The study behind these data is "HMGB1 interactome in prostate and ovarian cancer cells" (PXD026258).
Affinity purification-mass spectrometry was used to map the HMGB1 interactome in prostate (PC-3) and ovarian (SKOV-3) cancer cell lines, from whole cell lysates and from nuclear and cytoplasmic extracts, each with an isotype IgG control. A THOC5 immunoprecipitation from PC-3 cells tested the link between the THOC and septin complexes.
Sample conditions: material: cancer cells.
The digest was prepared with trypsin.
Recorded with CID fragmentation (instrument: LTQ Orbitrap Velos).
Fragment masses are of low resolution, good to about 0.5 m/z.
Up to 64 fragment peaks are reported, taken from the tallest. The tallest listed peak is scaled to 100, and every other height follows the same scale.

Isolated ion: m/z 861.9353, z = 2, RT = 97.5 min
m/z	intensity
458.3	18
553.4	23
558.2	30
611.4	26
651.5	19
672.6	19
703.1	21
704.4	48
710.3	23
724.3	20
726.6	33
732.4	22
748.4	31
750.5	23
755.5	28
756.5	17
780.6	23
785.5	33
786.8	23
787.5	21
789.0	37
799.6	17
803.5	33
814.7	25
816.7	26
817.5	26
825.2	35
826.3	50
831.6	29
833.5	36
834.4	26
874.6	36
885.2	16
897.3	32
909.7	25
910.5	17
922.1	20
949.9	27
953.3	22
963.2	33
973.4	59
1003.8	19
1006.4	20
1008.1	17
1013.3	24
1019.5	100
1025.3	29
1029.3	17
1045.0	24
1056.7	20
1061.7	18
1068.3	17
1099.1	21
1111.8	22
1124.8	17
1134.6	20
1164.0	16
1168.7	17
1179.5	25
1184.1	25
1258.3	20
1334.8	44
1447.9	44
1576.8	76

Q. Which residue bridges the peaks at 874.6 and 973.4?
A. The step is 98.8; valine (V) has residue mass 99.1 and matches it.

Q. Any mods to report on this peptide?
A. Modifications to report: none.

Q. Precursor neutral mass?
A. Neutral mass = 2 × (m/z − 1.00728) = 1721.856 Da.

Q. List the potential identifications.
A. APVDFGYVGIDSILEQ (prob. 99%)

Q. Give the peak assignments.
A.
b10 1019.5
b15 1576.8
y9 973.4
y6 704.4
b14 1447.9
b13 1334.8
y8 874.6
y7 817.5
b7 750.5
b7-18 732.4
b11 1134.6